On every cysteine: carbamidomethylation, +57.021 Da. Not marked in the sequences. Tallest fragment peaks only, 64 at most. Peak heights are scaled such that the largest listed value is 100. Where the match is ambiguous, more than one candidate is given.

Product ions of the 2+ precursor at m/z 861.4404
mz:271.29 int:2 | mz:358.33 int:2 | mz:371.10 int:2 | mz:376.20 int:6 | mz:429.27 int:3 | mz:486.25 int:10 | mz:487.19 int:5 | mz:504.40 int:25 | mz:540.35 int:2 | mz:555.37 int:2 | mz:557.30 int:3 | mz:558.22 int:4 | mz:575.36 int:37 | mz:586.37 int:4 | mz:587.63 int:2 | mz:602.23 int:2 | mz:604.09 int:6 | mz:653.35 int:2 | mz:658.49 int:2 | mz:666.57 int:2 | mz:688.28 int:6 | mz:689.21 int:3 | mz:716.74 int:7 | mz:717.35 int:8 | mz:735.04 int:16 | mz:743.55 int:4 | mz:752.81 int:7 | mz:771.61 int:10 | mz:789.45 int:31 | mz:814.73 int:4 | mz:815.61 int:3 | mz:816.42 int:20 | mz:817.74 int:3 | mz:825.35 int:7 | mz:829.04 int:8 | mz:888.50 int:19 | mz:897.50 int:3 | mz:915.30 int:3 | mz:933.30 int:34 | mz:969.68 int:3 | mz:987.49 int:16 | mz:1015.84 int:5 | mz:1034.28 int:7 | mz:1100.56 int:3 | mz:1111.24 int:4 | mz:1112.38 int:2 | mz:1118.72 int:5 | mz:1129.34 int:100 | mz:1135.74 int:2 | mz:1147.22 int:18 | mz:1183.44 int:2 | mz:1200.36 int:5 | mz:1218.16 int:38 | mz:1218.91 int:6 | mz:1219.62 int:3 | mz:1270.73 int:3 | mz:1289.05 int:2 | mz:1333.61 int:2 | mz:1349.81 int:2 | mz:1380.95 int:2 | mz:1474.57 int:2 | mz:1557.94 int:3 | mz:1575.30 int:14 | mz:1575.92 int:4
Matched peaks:
mz,ion
376.20,y3
504.40,y4
575.36,y5
688.28,y6
789.45,y7
888.50,y8
987.49,y9
1118.72,y10
1219.62,y11
1333.61,y12
604.09,b6
735.04,b7
933.30,b9
1034.28,b10
1147.22,b11
1218.16,b12
1474.57,b14
557.30,y5-H2O
558.22,y5-NH3
1100.56,y10-H2O
371.10,b4-H2O
717.35,b7-H2O
816.42,b8-H2O
915.30,b9-H2O
1129.34,b11-H2O
1200.36,b12-H2O
486.25,y4-H2O or b5-NH3
689.21,y6 iso1
Putative peptide: [+27.9949]-TASTNTMVVTIAQQTK
Reliability: probable, 85%
Theoretical neutral mass: 1720.8666 Da; Explained intensity: 75%; Bond coverage: 11 of 15; Protein: Methyl-accepting chemotaxis protein McpA (mcpA, P39214); Residues: 158-173; Organism: Bacillus subtilis; Measured neutral mass: 1720.866 Da

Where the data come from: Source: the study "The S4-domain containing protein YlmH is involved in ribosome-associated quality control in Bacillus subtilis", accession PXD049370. Sample organism: Bacillus subtilis subsp. subtilis str. 168. Cleaved with trypsin. Instrument = Q Exactive Plus. MS2 resolution: low (0.5 m/z tolerance).